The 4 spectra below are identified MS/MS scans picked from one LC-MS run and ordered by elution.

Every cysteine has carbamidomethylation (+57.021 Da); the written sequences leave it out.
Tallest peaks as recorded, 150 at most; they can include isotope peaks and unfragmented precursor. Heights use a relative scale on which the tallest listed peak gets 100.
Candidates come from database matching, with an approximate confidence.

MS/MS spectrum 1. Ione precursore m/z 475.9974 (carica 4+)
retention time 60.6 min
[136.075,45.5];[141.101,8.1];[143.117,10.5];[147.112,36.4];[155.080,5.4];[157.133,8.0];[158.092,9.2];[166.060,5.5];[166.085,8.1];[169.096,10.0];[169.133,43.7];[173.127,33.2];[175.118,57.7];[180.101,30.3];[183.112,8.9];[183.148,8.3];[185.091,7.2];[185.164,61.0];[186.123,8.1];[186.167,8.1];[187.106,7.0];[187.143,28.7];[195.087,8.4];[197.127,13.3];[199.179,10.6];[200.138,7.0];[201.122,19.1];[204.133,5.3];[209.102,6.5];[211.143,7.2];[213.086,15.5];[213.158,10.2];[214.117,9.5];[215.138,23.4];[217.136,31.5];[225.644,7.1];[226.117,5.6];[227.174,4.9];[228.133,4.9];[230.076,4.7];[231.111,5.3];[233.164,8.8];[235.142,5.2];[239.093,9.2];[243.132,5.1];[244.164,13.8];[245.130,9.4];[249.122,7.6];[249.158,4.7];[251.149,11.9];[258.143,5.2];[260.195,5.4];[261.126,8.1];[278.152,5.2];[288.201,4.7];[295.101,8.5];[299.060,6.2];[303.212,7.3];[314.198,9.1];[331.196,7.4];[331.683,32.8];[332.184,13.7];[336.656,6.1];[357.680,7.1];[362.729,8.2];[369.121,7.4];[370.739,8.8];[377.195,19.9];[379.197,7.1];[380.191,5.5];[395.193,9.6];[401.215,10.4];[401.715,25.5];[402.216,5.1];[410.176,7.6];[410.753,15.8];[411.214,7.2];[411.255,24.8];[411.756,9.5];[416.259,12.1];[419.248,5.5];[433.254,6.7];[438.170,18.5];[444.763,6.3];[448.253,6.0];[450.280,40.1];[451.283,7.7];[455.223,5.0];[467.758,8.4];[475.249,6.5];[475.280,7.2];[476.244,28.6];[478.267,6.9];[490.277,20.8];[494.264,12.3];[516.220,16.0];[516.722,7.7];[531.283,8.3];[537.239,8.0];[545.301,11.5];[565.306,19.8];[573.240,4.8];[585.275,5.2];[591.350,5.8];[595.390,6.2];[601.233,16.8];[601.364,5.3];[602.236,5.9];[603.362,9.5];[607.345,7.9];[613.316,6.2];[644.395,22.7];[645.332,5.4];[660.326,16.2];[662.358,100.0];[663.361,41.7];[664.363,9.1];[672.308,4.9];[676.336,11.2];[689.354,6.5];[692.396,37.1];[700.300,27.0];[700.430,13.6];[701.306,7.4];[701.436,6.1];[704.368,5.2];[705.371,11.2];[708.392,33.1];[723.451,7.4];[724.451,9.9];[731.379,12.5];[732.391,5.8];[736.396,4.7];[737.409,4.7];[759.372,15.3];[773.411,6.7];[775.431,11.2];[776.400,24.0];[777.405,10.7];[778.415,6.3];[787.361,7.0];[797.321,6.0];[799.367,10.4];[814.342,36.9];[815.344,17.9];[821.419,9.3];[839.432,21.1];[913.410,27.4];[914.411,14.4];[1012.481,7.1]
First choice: LVDNAHYVNVNPDFKR (probable)
Matched intensity: 30% | Cleavages seen: 7 of 15
Fragment annotation: y1+ +R (175.118), y2+ +K (303.212), y3+ +F (450.280), y3++ (225.644), y4+ +D (565.306), y5+ +P (662.358), y5++ (331.683), y6+ +N (776.400), b2+ +LV (213.158), y1-NH3+ (158.092), y3-NH3+ (433.254), y5-NH3+ (645.332), y6-NH3+ (759.372), y6-NH3++ (380.191), a2+ (185.164), internal DNAH (438.170), internal YVNV (476.244), imm(Y) (136.075), a2+ 13C (186.167), y5++ 13C (332.184), y3+ 13C (451.283), y5+ 13C (663.361), y5+ 13C2 (664.363), y6+ 13C (777.405), y6+ 13C2 (778.415)

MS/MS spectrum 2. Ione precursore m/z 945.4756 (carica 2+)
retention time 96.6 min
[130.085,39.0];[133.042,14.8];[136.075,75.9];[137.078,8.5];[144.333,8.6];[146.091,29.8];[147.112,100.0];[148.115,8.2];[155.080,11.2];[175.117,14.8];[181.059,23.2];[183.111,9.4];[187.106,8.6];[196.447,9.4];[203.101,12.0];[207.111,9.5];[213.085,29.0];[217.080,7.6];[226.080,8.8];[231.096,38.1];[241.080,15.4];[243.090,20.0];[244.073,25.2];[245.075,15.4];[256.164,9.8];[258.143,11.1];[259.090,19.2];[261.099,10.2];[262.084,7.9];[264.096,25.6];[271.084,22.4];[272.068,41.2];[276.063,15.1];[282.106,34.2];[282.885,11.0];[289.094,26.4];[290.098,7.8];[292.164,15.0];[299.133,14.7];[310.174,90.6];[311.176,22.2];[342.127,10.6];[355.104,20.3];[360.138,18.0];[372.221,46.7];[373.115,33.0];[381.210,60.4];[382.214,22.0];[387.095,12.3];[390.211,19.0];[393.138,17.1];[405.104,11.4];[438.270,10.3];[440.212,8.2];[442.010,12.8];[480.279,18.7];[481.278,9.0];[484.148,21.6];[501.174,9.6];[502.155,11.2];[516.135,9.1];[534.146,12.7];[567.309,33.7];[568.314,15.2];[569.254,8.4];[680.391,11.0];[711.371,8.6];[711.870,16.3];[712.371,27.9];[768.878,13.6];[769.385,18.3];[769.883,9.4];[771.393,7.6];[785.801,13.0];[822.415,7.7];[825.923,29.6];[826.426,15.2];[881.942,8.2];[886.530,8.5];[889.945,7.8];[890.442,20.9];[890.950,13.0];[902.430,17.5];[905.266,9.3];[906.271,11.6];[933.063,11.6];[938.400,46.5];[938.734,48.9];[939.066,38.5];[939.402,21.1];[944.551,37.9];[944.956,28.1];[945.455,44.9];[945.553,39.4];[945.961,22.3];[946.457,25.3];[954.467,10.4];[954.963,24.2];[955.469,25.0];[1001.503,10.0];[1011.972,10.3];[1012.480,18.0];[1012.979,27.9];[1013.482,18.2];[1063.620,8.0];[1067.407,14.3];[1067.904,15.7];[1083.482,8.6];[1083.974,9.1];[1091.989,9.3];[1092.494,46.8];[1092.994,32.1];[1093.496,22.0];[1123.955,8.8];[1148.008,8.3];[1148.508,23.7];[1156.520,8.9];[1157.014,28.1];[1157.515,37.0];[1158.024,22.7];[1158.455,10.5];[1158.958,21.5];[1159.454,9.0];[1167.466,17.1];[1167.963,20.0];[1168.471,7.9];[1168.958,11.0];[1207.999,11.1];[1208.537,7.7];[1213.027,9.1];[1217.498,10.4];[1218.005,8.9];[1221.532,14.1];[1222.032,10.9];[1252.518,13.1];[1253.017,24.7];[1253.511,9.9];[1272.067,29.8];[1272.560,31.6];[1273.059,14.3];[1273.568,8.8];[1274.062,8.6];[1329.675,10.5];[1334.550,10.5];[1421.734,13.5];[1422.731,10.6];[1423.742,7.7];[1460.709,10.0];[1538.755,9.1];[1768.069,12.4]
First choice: LSQTMSLQVMGNVEPGAK (probable)
Matched intensity: 9% | Cleavages seen: 7 of 17
Fragment annotation: y1+ +K (147.112), y4+ +PGA (372.221), y8+ (771.393), y9+ +M (902.430), y10+ +V (1001.503), y13+ +SLQ (1329.675), y14+ +M (1460.709), y1-NH3+ (130.085), y3-NH3+ (258.143), b2-H2O+ (183.111), y1+ 13C (148.115)
Probably co-isolated: QCTEECDEELDNEDRNLLSVAYK, 3+, precursor 944.08. Ions: b2+ (289.094), y2+ (310.174), y3+ (381.210), y4+ (480.279), y5+ (567.309), y6+ (680.391), y9+ (1063.620), y12+ (1421.734)

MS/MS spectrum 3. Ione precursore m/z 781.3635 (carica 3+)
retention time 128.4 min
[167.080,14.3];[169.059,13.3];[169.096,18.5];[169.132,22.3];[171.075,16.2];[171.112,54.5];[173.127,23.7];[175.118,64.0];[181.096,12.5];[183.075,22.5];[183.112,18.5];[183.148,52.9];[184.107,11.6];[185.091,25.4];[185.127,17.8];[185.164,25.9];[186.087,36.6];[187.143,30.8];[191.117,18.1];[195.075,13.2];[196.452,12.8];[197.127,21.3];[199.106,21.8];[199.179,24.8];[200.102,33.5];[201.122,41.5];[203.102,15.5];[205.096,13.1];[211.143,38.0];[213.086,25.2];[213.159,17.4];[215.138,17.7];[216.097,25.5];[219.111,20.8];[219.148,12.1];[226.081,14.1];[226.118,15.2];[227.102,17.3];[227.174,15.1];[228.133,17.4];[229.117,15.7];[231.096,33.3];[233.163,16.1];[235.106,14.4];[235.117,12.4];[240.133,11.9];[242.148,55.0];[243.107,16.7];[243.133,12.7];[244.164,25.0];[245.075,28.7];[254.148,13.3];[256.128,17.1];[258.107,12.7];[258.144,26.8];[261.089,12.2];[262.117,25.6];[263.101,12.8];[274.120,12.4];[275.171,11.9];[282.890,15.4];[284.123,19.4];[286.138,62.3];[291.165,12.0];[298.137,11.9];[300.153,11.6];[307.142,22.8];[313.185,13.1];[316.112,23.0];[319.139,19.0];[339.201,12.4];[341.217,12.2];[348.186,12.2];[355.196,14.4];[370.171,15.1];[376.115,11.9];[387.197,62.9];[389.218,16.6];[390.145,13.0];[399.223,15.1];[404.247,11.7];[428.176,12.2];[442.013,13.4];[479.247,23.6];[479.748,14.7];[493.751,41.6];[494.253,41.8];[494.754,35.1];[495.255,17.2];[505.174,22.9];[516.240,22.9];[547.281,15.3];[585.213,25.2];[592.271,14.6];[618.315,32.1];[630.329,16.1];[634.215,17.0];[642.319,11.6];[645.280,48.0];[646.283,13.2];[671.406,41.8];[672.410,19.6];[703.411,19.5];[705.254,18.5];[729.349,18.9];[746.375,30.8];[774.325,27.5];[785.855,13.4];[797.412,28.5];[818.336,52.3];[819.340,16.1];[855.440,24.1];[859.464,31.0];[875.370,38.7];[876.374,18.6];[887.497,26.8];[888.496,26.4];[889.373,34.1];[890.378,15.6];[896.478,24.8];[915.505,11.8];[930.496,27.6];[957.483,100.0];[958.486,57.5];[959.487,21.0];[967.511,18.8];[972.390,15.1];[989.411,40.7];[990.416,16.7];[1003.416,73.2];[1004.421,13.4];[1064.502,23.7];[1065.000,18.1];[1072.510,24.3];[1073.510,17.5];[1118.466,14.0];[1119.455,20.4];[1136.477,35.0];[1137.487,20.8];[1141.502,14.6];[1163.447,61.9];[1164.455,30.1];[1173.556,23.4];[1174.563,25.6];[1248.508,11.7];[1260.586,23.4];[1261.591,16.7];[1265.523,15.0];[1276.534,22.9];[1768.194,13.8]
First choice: SSVGNFILGTTEFNTEEEPDR (secure)
Matched intensity: 15% | Cleavages seen: 10 of 20
Fragment annotation: y1+ +R (175.118), y3+ +PD (387.197), y4+ +E (516.240), y5+ +E (645.280), y6+ +E (774.325), y7+ +T (875.370), y8+ +N (989.411), y9+ +F (1136.477), y10+ +E (1265.523), b6+ (592.271), y3-NH3+ (370.171), y8-NH3+ (972.390), y9-H2O+ (1118.466), y9-NH3+ (1119.455), y10-NH3+ (1248.508), b3-H2O+ (256.128), b5-NH3+ (428.176), y5+ 13C (646.283), y7+ 13C (876.374), y8+ 13C (990.416), y9+ 13C (1137.487)
Probably co-isolated: AQLQQVEVALSTDPENEDLLK, 3+, precursor 780.74. Ions: b2+ (200.102), b3+ (313.185), b7+ (797.412), b8+ (896.478), y8+ (957.483), b9+ (967.511), y9+ (1072.510), y10+ (1173.556), y11+ (1260.586)

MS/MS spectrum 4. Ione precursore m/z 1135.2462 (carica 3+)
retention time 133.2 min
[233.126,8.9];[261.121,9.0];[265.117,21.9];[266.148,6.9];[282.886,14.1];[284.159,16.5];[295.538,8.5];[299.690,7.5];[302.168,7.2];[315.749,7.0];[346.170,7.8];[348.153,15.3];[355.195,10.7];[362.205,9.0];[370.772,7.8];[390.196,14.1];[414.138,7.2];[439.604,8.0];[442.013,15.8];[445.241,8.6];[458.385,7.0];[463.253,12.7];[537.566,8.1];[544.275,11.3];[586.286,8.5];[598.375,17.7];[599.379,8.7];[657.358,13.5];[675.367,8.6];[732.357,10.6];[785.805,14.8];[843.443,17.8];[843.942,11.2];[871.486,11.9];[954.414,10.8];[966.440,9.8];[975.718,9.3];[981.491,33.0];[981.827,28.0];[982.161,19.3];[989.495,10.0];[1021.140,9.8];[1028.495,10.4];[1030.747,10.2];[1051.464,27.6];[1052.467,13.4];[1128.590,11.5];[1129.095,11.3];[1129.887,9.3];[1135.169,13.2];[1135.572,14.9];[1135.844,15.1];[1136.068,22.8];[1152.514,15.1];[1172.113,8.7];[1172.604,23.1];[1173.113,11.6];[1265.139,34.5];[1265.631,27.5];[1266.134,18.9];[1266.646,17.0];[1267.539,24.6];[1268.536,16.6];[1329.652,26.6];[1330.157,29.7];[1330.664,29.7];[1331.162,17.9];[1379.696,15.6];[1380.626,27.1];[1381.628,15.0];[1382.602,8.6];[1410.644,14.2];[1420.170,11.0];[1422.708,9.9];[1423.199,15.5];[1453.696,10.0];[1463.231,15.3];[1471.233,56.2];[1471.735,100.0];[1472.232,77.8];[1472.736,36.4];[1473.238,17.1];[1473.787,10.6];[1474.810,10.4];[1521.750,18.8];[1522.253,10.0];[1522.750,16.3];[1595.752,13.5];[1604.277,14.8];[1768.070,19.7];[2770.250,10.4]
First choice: VVYTPSVEGESTELNLPDTATSVTLSDLRPGR (probable)
Matched intensity: 47% | Cleavages seen: 10 of 31
Fragment annotation: y5+ (598.375), y5++ (299.690), y14+ (1473.787), y16++ +PD (843.443), y21++ (1128.590), y22++ +S (1172.113), y24++ +GE (1265.139), y25++ +E (1329.652), y27++ +SV (1422.708), y28++ +P (1471.233), y29++ +T (1521.750), b3+ +VVY (362.205), b4+ +T (463.253), b4-H2O+ (445.241), internal PSV-H2O (266.148), internal PSV (284.159), internal TLS (302.168), y5+ 13C (599.379), y16++ 13C (843.942), y21++ 13C (1129.095), y24++ 13C (1265.631), y24++ 13C2 (1266.134), y24++ 13C3 (1266.646), y25++ 13C (1330.157), y25++ 13C2 (1330.664), y25++ 13C3 (1331.162), y27++ 13C (1423.199), y28++ 13C (1471.735), y28++ 13C2 (1472.232), y28++ 13C3 (1472.736), y29++ 13C (1522.253), y29++ 13C2 (1522.750)

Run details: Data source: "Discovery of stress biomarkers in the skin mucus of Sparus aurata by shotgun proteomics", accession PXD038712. Species: Sparus aurata. Sample conditions: material: skin mucus; treatment: hypoxia. Protein digestion was performed with trypsin. What were the spectra measured on? Q Exactive.